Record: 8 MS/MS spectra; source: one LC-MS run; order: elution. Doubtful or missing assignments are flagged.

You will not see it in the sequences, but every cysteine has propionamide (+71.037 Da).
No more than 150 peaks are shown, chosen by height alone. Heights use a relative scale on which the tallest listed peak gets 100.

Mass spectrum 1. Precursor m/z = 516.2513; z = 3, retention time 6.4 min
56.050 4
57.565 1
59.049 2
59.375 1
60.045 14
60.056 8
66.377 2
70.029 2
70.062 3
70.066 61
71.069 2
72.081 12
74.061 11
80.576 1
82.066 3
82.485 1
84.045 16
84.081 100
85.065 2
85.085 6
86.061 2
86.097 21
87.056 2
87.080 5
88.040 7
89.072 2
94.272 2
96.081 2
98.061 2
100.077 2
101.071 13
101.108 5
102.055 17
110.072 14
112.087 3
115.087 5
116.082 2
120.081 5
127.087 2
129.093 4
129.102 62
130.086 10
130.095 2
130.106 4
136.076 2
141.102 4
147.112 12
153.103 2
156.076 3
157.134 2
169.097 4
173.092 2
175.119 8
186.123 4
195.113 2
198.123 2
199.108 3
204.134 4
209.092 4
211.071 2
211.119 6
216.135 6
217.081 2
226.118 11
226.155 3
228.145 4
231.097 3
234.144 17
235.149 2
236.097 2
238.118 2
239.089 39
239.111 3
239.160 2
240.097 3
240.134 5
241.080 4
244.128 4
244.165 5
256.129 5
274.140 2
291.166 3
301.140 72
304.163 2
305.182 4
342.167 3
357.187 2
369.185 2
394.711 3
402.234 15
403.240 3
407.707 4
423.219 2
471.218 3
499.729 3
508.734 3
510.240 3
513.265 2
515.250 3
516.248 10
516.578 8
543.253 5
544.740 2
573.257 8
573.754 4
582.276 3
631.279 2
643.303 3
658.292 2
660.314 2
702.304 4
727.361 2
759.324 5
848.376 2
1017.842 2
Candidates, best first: no confident match

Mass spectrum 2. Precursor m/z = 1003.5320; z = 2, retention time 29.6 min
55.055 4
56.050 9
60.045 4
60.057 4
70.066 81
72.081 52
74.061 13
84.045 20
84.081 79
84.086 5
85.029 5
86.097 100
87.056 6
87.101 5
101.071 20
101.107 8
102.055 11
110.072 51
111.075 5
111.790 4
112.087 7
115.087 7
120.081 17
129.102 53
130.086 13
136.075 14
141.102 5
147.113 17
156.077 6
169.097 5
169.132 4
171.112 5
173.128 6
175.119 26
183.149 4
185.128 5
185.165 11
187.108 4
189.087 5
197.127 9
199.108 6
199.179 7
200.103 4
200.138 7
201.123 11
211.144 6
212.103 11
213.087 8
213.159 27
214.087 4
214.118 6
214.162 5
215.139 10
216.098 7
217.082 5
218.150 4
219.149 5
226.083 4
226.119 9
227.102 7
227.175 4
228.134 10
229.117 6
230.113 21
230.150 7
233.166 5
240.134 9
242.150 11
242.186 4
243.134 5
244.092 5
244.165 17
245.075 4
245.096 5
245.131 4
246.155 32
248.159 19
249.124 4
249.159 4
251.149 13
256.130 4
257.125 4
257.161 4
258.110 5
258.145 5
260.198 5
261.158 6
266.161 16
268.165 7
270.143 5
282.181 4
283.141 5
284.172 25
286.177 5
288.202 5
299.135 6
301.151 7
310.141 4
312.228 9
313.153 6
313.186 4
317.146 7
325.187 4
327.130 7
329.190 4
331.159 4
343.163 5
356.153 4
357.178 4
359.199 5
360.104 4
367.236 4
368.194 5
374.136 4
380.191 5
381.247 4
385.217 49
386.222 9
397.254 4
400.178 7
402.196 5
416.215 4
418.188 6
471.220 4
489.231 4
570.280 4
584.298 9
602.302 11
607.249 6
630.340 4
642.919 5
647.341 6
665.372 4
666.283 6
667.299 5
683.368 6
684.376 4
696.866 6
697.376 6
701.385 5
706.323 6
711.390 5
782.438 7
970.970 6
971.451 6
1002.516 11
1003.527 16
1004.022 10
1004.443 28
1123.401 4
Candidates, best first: unknown

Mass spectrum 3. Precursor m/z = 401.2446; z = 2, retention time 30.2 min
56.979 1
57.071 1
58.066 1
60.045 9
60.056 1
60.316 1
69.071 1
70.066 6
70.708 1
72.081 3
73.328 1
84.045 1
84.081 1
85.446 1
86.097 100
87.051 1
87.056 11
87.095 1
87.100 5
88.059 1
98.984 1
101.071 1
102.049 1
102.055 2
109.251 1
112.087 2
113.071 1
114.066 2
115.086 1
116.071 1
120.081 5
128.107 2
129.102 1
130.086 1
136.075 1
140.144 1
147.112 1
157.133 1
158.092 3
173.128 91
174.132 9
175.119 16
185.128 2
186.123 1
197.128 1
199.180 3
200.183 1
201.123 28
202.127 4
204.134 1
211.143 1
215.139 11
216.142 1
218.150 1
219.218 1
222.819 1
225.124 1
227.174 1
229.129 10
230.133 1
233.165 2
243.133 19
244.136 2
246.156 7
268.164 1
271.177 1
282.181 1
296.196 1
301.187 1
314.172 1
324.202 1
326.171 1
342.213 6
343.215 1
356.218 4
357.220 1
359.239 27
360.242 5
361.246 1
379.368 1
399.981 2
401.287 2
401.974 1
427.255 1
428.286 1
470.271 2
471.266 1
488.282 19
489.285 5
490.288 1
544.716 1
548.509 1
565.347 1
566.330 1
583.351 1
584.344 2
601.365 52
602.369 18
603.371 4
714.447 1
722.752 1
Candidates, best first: {"SLLELAR": "probable, 95%"}
Labelled peaks: 175.119 [y1+] | 246.156 [y2+] | 359.239 [y3+] | 488.282 [y4+] | 601.365 [y5+] | 301.187 [y5++] | 714.447 [y6+] | 201.123 [b2+] | 158.092 [y1-NH3+] | 229.129 [y2-NH3+] | 342.213 [y3-NH3+] | 470.271 [y4-H2O+] | 583.351 [y5-H2O+] | 584.344 [y5-NH3+] | 296.196 [b3-H2O+] | 60.045 [a1+] | 173.128 [a2+] | 157.133 [internal LA-CO] | 185.128 [internal LA] | 199.180 [internal LL-CO] | 215.139 [internal LE-CO] | 225.124 [internal LE-H2O] | 227.174 [internal LL] | 243.133 [internal LE] | 314.172 [internal ELA] | 356.218 [internal LLE] | 427.255 [internal LELA] | 84.045 [imm E-H2O] | 86.097 [imm L/I] | 102.055 [imm E] | 112.087 [imm R-NH3] | 174.132 [a2+ M+1] | 200.183 [internal LL-CO M+1] | 202.127 [b2+ M+1] | 216.142 [internal LE-CO M+1] | 230.133 [y2-NH3+ M+1] | 244.136 [internal LE M+1] | 343.215 [y3-NH3+ M+1] | 357.220 [internal LLE M+1] | 360.242 [y3+ M+1] | 361.246 [y3+ M+2] | 489.285 [y4+ M+1] | 490.288 [y4+ M+2] | 602.369 [y5+ M+1] | 603.371 [y5+ M+2]

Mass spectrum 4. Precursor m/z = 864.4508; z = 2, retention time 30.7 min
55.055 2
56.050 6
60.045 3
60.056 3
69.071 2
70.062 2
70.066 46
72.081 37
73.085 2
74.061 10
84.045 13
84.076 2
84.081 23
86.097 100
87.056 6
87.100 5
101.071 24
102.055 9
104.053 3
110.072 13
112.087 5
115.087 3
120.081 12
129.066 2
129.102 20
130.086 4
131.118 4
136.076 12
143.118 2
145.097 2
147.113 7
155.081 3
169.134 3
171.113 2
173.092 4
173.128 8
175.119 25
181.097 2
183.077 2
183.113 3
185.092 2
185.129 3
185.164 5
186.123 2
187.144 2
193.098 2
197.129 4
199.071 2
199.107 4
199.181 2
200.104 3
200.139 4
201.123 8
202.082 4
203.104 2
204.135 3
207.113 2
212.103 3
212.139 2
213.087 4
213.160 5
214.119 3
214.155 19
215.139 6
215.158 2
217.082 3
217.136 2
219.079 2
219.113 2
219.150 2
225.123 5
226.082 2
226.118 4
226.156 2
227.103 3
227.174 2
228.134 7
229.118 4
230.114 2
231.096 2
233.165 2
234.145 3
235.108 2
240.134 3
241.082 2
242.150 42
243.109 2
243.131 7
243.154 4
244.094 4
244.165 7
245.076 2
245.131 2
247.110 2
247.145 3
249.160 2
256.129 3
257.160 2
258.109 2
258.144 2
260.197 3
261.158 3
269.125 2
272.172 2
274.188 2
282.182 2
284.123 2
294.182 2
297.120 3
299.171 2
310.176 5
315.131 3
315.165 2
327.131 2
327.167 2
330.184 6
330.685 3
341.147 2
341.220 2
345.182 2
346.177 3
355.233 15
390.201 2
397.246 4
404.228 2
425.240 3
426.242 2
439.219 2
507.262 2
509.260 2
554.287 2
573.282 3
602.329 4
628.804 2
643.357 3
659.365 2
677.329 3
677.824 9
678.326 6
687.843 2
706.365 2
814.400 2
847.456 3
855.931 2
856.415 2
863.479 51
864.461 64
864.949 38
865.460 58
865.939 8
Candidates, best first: no confident match

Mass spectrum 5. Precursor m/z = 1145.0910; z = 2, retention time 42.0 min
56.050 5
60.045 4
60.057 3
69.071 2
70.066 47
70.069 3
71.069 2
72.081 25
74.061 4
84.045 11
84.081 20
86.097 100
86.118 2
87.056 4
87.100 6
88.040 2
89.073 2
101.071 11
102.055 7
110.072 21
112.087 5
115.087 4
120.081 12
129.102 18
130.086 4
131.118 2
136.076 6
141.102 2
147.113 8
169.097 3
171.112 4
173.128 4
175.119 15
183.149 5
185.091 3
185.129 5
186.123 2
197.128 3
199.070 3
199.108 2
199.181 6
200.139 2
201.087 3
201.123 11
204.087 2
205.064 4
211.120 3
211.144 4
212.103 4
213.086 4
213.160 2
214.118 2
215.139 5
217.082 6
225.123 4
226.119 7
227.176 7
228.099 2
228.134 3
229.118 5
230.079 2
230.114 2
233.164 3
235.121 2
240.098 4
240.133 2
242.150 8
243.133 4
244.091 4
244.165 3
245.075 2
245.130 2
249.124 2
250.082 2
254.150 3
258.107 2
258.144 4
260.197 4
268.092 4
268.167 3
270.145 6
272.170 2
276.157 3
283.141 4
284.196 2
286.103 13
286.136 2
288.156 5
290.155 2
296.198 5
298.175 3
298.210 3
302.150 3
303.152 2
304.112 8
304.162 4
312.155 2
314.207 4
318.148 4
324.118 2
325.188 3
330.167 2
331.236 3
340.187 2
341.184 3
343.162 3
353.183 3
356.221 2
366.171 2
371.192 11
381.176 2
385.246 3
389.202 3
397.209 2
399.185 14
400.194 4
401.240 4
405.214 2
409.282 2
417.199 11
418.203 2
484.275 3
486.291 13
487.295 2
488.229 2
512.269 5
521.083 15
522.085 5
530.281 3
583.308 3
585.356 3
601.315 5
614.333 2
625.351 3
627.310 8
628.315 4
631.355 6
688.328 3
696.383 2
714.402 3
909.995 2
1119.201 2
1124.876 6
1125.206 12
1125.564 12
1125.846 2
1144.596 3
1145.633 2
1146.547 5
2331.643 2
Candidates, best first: {"ESSLILAVTPANM[+15.9949]DLANSDALK": "likely, 80%"}
Labelled peaks: 147.113 [y1+] | 260.197 [y2+] | 331.236 [y3+] | 688.328 [y13++] | 217.082 [b2+] | 304.112 [b3+] | 417.199 [b4+] | 530.281 [b5+] | 714.402 [b7+] | 129.102 [y1-H2O+] | 130.086 [y1-NH3+] | 314.207 [y3-NH3+] | 199.070 [b2-H2O+] | 286.103 [b3-H2O+] | 399.185 [b4-H2O+] | 512.269 [b5-H2O+] | 625.351 [b6-H2O+] | 102.055 [a1+] | 389.202 [a4+] | 270.145 [internal TPA] | 283.141 [internal PAN] | 284.196 [internal LAV] | 288.156 [internal SSL] | 298.175 [internal VTP] | 298.210 [internal ILA] | 385.246 [internal LAVT] | 401.240 [internal SSLI] | 60.045 [imm S] | 70.066 [imm P] | 72.081 [imm V] | 74.061 [imm T] | 84.045 [imm E-H2O] | 84.081 [imm K-NH3] | 86.097 [imm L/I] | 87.056 [imm N] | 88.040 [imm D] | 71.069 [imm P M+1] | 87.100 [imm L/I M+1] | 418.203 [b4+ M+1]

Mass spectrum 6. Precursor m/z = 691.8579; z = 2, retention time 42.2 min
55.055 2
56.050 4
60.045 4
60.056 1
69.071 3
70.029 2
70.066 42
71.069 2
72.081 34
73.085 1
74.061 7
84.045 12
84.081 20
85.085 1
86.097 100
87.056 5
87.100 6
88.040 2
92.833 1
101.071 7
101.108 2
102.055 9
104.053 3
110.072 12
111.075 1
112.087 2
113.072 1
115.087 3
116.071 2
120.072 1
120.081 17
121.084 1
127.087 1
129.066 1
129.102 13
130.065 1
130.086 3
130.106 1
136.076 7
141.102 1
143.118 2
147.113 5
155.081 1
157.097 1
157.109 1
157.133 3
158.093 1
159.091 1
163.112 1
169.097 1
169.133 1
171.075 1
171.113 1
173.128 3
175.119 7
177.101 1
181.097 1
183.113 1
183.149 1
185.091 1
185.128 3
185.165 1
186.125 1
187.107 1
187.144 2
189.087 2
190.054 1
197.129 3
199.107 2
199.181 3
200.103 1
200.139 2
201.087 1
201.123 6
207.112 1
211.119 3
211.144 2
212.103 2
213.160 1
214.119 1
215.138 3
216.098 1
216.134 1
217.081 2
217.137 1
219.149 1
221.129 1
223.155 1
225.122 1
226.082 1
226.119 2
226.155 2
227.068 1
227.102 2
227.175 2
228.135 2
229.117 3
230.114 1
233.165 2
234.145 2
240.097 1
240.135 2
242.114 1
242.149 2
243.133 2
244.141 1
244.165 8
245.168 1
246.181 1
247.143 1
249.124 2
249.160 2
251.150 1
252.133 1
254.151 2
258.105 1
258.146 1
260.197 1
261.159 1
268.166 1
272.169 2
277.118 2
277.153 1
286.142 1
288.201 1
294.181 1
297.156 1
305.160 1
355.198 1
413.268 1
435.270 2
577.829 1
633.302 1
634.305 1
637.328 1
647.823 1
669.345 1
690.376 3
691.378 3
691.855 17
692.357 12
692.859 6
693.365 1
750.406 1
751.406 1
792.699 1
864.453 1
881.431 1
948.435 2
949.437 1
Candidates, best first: unidentified

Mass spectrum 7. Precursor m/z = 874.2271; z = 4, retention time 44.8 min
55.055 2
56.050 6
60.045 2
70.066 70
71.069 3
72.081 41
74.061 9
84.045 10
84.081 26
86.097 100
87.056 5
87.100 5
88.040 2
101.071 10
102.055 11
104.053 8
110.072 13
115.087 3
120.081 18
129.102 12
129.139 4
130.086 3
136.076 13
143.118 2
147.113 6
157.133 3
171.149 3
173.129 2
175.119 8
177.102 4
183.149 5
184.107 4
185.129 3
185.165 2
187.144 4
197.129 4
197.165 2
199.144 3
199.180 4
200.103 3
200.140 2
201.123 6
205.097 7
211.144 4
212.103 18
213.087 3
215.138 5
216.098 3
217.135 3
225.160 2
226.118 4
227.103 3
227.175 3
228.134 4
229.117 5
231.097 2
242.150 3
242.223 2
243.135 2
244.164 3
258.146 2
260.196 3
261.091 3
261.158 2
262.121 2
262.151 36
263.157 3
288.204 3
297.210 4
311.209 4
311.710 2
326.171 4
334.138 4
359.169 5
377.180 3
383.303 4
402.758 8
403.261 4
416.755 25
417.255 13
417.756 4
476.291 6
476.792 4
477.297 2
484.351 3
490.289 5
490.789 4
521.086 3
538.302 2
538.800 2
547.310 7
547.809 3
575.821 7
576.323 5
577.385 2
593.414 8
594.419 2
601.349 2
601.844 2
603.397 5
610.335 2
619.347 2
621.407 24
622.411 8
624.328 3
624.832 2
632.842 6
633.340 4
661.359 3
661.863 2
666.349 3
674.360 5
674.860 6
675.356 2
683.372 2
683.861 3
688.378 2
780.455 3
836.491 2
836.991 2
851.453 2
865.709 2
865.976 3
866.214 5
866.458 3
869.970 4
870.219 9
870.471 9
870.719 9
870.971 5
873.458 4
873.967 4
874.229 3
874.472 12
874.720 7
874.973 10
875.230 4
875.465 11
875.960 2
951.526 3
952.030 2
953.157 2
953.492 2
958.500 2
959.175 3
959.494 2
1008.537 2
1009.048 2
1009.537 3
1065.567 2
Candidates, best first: none found

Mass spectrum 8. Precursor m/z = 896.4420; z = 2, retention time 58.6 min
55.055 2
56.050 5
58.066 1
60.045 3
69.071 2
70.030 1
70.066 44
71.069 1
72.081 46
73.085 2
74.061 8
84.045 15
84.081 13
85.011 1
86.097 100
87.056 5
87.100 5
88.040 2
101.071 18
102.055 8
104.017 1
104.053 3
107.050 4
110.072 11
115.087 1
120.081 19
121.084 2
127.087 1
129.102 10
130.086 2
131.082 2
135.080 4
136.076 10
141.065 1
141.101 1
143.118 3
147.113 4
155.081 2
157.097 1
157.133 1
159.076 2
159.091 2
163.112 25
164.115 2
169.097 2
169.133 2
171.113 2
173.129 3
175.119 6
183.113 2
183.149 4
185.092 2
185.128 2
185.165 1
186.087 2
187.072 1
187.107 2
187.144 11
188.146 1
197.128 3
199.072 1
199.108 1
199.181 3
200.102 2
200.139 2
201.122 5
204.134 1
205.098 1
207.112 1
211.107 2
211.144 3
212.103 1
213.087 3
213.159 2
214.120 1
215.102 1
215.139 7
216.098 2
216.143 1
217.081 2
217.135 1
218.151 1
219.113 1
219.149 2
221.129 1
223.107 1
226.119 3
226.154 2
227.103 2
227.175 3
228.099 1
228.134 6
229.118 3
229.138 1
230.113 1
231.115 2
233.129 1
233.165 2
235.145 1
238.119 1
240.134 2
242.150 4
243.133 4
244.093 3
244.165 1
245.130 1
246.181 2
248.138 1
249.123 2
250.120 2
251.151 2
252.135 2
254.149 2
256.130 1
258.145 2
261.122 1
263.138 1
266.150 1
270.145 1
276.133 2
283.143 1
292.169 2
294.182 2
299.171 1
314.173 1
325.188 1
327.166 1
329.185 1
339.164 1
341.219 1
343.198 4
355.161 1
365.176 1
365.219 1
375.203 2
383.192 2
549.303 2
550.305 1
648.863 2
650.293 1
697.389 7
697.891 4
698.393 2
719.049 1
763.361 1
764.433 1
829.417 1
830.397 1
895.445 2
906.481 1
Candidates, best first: no reliable match

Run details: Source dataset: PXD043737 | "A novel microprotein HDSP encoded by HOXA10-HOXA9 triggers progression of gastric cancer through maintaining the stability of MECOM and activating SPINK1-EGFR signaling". The sample was taken from Homo sapiens. Peptides were generated by digestion with trypsin. Instrument: Q Exactive HF (fragmentation by HCD).